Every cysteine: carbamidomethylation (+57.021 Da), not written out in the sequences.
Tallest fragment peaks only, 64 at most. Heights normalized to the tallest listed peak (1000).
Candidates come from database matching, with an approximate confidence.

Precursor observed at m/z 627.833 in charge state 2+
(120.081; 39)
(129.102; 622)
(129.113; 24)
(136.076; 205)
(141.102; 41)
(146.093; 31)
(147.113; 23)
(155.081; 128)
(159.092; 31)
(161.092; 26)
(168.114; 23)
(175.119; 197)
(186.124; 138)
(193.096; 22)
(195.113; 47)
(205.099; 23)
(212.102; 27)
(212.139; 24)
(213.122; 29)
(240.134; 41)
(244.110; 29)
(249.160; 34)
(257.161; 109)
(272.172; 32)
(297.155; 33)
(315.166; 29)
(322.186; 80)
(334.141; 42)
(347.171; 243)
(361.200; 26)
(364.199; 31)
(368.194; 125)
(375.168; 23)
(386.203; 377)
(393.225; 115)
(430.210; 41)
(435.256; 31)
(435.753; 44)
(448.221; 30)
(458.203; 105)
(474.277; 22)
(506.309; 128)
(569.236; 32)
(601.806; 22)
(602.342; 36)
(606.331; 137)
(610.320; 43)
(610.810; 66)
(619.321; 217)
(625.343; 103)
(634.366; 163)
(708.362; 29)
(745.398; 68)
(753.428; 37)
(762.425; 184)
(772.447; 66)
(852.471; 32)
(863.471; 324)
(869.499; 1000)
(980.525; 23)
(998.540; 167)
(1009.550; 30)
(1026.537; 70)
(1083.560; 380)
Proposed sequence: (+43.01)-KGYTQQLAFR, 85%
Calculated monoisotopic mass: 1253.6517 Da
Intensity explained: 34%
Cleavages seen: 9 of 9
Observed mass: 1253.651 Da
Peaks accounted for: 175.119: y(1), 322.186: y(2), 393.225: y(3), 506.309: y(4), 634.366: y(5), 762.425: y(6), 863.471: y(7), 1026.537: y(8), 1083.560: y(9), 745.398: y(6)-NH3, 212.102: b(2)-NH3, 375.168: b(3)-NH3, 364.199: a(3), 619.321: precursor-NH3²⁺, 120.081: imm F, 129.113: imm R, 136.076: imm Y

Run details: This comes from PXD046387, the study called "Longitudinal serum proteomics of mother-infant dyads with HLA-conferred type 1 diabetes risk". The sample analysed here came from Homo sapiens. Experimental condition: material: serum; clinical group: HLA-conferred type 1 diabetes risk; time: time of delivery. Peptides were generated by digestion with trypsin. Which instrument and fragmentation? Q Exactive HF and HCD.